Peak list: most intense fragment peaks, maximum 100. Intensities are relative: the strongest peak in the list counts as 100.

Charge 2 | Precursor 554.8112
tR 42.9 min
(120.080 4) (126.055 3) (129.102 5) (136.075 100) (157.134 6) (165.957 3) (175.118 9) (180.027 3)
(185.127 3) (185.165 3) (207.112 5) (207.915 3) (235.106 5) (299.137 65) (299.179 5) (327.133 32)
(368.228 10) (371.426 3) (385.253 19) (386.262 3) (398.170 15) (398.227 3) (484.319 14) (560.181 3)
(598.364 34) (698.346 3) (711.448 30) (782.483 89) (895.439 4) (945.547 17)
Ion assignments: y1 175.118; y3 385.253; y4 484.319; y5 598.364; y6 711.448; y7 782.483; y8 945.547; b2 327.133; b3 398.170; y3-NH3 368.228; a2 299.137; internal-AL-CO 157.134; internal-AL 185.127; internal-YA-CO 207.112; internal-YA 235.106; immonium Y 136.075
Hits: {"YYALNVPLR": 0.99}
Modified residues: none | Elemental formula: C53H81N13O13 | Theoretical neutral mass: 1107.6077 Da | Precursor error: +0.2 ppm | Cleavages seen: 7 of 8 | Protein: Histone deacetylase (hda-3, G5ECH0) | Residues whose order the peaks leave open: P7-L8

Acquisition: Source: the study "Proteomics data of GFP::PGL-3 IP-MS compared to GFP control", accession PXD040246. Derived from Caenorhabditis elegans. Enzyme: trypsin. Instrument and fragmentation method: Orbitrap Exploris 480, HCD.